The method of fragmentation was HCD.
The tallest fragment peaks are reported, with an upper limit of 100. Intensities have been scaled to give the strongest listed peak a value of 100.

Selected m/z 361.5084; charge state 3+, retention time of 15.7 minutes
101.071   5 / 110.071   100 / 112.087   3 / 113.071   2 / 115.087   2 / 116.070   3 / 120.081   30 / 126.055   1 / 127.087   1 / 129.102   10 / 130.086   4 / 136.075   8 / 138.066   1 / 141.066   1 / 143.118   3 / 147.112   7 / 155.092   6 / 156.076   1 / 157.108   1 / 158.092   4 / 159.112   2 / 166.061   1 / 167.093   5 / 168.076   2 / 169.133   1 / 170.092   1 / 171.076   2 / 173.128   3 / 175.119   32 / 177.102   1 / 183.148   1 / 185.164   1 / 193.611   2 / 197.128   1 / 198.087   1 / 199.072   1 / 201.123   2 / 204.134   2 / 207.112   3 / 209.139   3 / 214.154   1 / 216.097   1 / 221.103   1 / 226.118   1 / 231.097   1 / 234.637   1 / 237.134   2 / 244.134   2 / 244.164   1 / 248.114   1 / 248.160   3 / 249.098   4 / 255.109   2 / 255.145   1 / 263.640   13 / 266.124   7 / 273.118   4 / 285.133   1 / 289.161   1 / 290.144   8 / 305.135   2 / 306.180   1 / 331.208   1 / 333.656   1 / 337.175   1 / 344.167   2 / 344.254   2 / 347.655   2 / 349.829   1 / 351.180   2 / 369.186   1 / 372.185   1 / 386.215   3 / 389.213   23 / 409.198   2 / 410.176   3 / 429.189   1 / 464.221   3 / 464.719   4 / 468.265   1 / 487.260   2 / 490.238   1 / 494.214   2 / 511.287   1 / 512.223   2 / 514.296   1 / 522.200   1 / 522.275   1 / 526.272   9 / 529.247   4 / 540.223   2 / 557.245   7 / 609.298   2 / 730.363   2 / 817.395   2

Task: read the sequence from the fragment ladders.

Charge 3+ and m/z 361.5084 put the neutral mass of the precursor at 1081.503 Da.

y series from the C-terminal end, starting value H2O + H+ (19.018):
y1 175.119: +156.101 = R
y2 290.144: +115.025 = D
y3 389.213: +99.069 = V
y4 526.272: +137.059 = H
y6 730.363: +204.091 = a gap that fits F + G (order open)
y7 817.395: +87.032 = S
From the final y ion to the full peptide (MH+): 265.12 = a gap that fits H + Q (order open)

Start at 1.007 (a proton) and follow the b series from the N-terminus:
b2 266.124: +265.117 = a gap that fits H + Q (order open)
b4 410.176: +144.052 = a gap that fits G + S (order open)
b5 557.245: +147.069 = F

Joining the ladders at b 410.176 and y 730.363: 57.02 = G

Result: (265.117 Da)SGFHVDR, incomplete where a mass is shown.

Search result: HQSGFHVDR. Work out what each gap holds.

265.117 Da is HQ, whose residues add up to 265.117.
Its calculated mass is 1081.505 Da, and the precursor gives 1081.503.

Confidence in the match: 99%
Ions assigned: Imm-Q = 101.071, Imm-H = 110.071, Imm-R-NH3 = 112.087, Imm-F = 120.081, y1-H2O = 157.108, y1-NH3 = 158.092, b3-H2O++ = 168.076, y1 = 175.119, internal QS-H2O = 198.087, internal HV-CO = 209.139, internal QS = 216.097, internal HV = 237.134, b2-H2O = 248.114, b2-NH3 = 249.098, y4++ = 263.640, b2 = 266.124, y2-NH3 = 273.118, internal FH = 285.133, y2 = 290.144, y5++ = 337.175, b6++ = 347.655, y3-NH3 = 372.185, y3 = 389.213, y7++ = 409.198, b4 = 410.176, internal SGFH = 429.189, y8-H2O++ = 464.221, y8-NH3++ = 464.719, y4 = 526.272, a5 = 529.247, b5-NH3 = 540.223, b5 = 557.245, y6 = 730.363, y7 = 817.395